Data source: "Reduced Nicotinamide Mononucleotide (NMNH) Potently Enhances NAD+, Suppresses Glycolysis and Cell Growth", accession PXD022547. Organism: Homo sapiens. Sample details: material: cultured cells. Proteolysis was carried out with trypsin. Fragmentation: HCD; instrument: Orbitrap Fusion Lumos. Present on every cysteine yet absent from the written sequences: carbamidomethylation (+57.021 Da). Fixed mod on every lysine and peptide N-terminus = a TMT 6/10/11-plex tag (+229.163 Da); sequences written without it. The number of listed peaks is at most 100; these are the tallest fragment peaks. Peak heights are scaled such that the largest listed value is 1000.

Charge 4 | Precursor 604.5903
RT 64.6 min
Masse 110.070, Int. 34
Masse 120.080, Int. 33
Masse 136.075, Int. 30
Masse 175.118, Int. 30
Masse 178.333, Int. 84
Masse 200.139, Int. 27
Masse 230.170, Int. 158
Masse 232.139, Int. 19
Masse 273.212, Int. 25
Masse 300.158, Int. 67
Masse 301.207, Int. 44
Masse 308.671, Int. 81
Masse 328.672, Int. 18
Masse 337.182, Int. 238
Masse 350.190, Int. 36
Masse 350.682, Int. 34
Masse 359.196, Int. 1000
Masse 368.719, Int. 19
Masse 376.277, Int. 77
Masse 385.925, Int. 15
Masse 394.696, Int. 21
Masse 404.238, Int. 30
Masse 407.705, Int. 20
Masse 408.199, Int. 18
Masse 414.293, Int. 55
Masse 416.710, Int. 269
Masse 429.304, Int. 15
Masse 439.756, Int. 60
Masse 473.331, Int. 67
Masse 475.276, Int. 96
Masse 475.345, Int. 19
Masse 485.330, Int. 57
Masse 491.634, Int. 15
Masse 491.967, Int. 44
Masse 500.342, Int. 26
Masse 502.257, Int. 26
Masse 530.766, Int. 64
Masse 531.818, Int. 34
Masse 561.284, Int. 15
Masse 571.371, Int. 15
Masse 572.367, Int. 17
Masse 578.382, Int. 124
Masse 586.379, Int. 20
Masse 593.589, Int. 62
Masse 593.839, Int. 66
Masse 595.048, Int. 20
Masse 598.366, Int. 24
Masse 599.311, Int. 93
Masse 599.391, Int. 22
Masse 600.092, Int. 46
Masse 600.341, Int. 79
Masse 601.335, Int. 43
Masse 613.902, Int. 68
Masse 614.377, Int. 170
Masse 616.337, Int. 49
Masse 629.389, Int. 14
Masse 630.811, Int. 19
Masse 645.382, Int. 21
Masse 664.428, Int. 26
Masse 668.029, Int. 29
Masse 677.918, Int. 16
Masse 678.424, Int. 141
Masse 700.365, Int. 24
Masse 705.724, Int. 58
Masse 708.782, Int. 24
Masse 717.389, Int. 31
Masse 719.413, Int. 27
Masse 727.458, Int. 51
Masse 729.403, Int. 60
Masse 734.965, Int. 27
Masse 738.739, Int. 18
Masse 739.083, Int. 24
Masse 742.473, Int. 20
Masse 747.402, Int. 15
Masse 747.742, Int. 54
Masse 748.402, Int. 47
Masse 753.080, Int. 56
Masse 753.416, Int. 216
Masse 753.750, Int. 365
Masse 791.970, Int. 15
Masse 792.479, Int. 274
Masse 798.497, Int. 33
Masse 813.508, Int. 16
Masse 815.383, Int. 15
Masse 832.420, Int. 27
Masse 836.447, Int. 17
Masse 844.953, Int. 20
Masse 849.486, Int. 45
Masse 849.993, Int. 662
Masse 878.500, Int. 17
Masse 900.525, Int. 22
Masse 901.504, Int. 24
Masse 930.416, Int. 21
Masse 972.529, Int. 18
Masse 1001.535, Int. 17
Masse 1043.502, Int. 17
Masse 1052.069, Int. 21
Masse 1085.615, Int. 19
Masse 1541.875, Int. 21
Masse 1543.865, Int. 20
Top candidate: ALAEIAKAELDDTPMRGR (secure, 99%)
Modified residues: only the fixed ones | Elemental formula: C98[13C]8H181N27[15N]2O32S | Theoretical neutral mass: 2414.3357 Da | Precursor mass error: -1.5 ppm | Share of listed intensity explained: 65% | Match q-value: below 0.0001 | Protein: Splicing factor, proline- and glutamine-rich (SFPQ, P23246) | Protein positions: 343-360 | Measured neutral mass: 2414.332 Da
Peak assignments:
- y1, 175.118
- intact tag, 230.170
- y2, 232.139
- a1, 273.212
- y5-NH3^2, 300.158
- b1, 301.207
- y5^2, 308.671
- y6-H2O^2, 350.190
- y6-NH3^2, 350.682
- y6^2, 359.196
- y7-H2O^2, 407.705
- y7-NH3^2, 408.199
- b2, 414.293
- y7^2, 416.710
- internal AK, 429.304
- b3, 485.330
- internal AKA, 500.342
- y4-NH3, 502.257
- y9^2, 530.766
- b7^2, 578.382
- a4, 586.379
- y5-NH3, 599.311
- precursor-H2O^4, 600.092
- precursor-NH3^4, 600.341
- y14^3, 601.335
- b8^2, 613.902
- b4, 614.377
- y5, 616.337
- internal AKAE, 629.389
- y11^2, 630.811
- y16^3, 668.029
- b9^2, 678.424
- y6-NH3, 700.365
- y17^3, 705.724
- y6, 717.389
- b5, 727.458
- b10^2, 734.965
- b17^3, 747.742
- b11^2, 792.479
- b6, 798.497
- y7-NH3, 815.383
- y7, 832.420
- y13-NH3^2, 836.447
- y13^2, 844.953
- b12^2, 849.993
- b13^2, 900.525
- y14^2, 901.504
- y8-NH3, 930.416
- y16^2, 1001.535
- y9-NH3, 1043.502